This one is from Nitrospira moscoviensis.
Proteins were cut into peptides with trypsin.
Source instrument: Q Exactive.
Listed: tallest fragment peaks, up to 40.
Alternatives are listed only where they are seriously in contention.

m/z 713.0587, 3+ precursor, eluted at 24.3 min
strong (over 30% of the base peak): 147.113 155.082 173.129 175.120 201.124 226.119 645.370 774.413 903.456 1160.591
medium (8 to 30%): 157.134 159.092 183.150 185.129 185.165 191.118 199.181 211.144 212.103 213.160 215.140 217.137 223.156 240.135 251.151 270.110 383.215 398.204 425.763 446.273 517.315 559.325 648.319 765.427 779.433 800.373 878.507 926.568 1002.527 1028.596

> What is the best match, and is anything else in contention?
1) HLKEGTVLVGTVEEGAAGTLR - 99%

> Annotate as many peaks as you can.
* 173.129 = internal TV-28
* 903.456 = y9
* 645.370 = y7
* 175.120 = y1
* 774.413 = y8
* 201.124 = internal TV
* 1160.591 = y12
* 251.151 = b2
* 185.165 = internal VL-28
* 1002.527 = y10
* 517.315 = y5
* 446.273 = y4
* 878.507 = b8
* 213.160 = internal VL
* 223.156 = a2
* 383.215 = b7^2
* 765.427 = b7
* 559.325 = b11-18^2
* 215.140 = internal TL

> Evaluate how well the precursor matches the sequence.
The calculated m/z is 713.0586, so the error is +0.2 ppm.

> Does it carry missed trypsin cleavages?
Yes; the enzyme missed 1, after K3.

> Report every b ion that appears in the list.
b2, b7 and b8.